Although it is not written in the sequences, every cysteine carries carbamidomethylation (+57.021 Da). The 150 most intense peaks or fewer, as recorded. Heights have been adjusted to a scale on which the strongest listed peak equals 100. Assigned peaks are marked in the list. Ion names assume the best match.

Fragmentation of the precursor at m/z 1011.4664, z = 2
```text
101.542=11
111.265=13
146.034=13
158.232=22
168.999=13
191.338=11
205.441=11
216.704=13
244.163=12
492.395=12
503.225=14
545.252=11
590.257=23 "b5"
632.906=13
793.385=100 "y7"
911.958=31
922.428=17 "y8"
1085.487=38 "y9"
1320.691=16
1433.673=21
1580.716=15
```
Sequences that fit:
1. ENQAFSFLYEPNSQGYK | 90%
Modified residues: none; Formula: C92H128N22O30; Theoretical neutral mass: 2020.9167 Da; Explained intensity: 41%; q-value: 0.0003; Organism: Homo sapiens; Precursor neutral mass: 2020.918 Da

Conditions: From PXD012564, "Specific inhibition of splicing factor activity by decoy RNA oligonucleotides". Material from Homo sapiens was analysed. Conditions of this sample: strain: HEK293; material: nuclear extract; extract: biotinylated RNA oligonucleotide pull-down. The proteins were cleaved with trypsin. The measurements were made on Q Exactive. The software merged each recognised isotope cluster into one peak at charge 1.